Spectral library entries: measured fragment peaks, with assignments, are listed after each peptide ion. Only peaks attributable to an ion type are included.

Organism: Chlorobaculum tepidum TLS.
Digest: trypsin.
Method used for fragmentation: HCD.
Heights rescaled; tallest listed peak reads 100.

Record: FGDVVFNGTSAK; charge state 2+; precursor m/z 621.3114
187.108 [19] <internal DV-CO>; 199.144 [3] <internal VV>; 205.097 [21] <b2>; 215.103 [5] <internal DV>; 218.150 [4] <y2>;
219.149 [4] <internal VF-CO>; 247.144 [4] <internal VF>; 272.124 [9] <internal GDV>; 305.182 [16] <y3>; 314.170 [3] <internal DVV>;
319.140 [2] <internal FNG>; 320.124 [100] <b3>; 361.186 [2] <internal VFN>; 371.193 [5] <internal GDVV>; 391.198 [36] <a4>;
406.229 [7] <y4>; 419.193 [18] <b4>; 445.243 [5] <y5-H2O>; 463.251 [15] <y5>; 490.266 [5] <a5>;
518.261 [4] <b5>; 560.267 [3] <y6-NH3>; 577.294 [27] <y6>; 706.352 [6] <y7-H2O>; 707.341 [5] <y7-NH3>;
724.363 [82] <y7>; 805.422 [4] <y8-H2O>; 806.407 [2] <y8-NH3>; 823.431 [73] <y8>; 922.498 [17] <y9>;
1037.527 [15] <y10>; 1094.547 [20] <y11>
Estimated probability: 99%